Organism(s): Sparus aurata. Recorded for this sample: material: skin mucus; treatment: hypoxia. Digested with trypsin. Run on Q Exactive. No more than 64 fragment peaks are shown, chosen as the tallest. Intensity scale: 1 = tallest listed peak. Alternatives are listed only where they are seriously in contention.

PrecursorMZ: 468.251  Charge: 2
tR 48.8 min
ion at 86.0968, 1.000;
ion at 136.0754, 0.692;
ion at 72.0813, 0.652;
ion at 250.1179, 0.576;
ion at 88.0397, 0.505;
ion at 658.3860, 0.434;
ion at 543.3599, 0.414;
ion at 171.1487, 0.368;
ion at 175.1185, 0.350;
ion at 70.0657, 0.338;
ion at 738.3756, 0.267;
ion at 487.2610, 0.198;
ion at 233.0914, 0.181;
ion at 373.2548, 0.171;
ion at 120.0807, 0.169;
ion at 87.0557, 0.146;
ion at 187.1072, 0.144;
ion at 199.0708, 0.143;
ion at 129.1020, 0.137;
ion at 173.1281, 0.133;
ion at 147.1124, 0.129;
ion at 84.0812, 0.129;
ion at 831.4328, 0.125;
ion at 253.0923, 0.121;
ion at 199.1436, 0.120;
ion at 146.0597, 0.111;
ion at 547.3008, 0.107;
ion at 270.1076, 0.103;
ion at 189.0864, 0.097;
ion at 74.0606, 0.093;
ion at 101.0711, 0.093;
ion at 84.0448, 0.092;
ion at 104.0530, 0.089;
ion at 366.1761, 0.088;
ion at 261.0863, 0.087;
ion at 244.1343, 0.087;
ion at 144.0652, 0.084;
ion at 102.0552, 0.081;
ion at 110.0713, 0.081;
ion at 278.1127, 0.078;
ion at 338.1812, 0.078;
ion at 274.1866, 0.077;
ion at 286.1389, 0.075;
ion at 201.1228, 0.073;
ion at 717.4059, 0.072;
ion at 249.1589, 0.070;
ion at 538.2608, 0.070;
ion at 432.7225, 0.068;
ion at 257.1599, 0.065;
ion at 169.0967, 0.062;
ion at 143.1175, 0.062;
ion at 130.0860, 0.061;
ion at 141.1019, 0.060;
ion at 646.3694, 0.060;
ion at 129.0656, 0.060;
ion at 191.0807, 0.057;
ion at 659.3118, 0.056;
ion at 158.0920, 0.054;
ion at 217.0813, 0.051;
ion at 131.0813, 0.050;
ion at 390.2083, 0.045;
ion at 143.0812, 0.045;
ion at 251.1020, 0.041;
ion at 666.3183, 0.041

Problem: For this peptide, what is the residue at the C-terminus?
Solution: That is arginine (R).

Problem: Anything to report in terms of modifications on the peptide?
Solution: No.

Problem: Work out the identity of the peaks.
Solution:
mz,ion
72.0813,V immonium
86.0968,L/I immonium
87.0557,a1
88.0397,D immonium
136.0754,Y immonium
158.0920,y1-NH3
171.1487,VV-CO internal
175.1185,y1
199.1436,VV internal
250.1179,a2
257.1599,y2-NH3
261.0863,b2-NH3
274.1866,y2
278.1127,b2
286.1389,DGL internal
373.2548,y3
543.3599,y5
658.3860,y6

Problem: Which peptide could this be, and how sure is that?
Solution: NYDGLVVR
Confidence: high, 99%

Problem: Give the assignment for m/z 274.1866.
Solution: Ion y2 is the peak at m/z 274.1866: the last 2 residues (VR), charge 1+.

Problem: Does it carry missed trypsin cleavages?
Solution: No site was missed.